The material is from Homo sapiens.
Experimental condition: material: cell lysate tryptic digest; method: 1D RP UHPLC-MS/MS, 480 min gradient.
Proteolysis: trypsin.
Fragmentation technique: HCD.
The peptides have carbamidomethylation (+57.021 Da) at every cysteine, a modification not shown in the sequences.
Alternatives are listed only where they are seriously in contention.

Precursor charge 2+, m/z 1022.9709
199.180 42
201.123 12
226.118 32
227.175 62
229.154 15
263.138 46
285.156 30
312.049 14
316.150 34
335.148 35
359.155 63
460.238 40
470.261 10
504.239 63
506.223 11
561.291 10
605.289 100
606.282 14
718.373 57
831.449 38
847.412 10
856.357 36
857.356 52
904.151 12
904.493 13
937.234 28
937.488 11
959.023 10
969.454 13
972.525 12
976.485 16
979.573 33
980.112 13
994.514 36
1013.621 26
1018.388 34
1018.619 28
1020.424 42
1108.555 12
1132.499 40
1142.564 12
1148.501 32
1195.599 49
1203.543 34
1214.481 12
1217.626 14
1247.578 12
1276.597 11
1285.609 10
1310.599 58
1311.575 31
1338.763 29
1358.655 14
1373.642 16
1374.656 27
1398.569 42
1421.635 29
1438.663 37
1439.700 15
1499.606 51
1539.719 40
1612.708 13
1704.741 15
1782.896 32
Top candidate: [Carbamyl]-TVDFTQDSNYLLTGGQDK
Confidence: secure, 99%
Mods: carbamylation on the N-terminus
Precursor mass error: -5.5 ppm
Intensity explained: 35%
Cleavages seen: 11 of 17
Protein match: Serine-threonine kinase receptor-associated protein (STRAP, Q9Y3F4)
Protein positions: 105-122
Precursor neutral mass: 2043.927 Da
Assignments: 226.12 -> b2-H2O, 359.16 -> b3, 504.24 -> y5, 506.22 -> b4, 605.29 -> y6, 718.37 -> y7, 831.45 -> y8, 976.49 -> y9-H2O, 994.51 -> y9, 1108.56 -> y10, 1195.60 -> y11, 1214.48 -> b10, 1310.60 -> y12, 1421.64 -> y13-NH3, 1438.66 -> y13, 1539.72 -> y14